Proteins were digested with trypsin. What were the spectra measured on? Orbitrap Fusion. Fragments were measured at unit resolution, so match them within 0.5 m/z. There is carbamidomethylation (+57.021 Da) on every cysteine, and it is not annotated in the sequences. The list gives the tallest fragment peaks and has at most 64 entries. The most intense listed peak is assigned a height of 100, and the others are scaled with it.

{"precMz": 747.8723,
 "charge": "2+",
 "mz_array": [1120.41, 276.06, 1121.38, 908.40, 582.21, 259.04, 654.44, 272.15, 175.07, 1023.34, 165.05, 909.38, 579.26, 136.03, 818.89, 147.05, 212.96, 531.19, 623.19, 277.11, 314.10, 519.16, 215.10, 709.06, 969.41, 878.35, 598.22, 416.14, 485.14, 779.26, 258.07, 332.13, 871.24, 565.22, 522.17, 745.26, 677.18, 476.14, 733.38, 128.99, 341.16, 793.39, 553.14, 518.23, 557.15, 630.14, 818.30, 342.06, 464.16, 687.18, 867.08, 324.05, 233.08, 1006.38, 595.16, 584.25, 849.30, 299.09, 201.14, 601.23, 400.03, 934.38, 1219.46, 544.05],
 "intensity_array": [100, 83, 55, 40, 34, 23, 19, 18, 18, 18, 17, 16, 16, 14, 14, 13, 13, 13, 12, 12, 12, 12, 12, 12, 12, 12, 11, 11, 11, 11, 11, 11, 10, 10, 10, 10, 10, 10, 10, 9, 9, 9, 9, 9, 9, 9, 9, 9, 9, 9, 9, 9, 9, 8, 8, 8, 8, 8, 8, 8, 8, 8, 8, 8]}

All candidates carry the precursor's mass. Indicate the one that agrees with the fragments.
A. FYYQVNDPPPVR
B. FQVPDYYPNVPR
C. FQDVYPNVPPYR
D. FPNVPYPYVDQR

Answer: B
Matches (b and y ions) = 3 for A, 10 for B, 5 for C and 2 for D.

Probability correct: 99%
Fragment ions:
- y1, 175.07
- y2, 272.15
- y4, 485.14
- y5, 582.21
- y6, 745.26
- y7, 908.40
- y8, 1023.34
- y9, 1120.41
- y10, 1219.46
- b2, 276.06
- y5-NH3, 565.22
- y8-NH3, 1006.38
- b2-H2O, 258.07
- b2-NH3, 259.04
- imm Y, 136.03
- y7 iso1, 909.38
- y9 iso1, 1121.38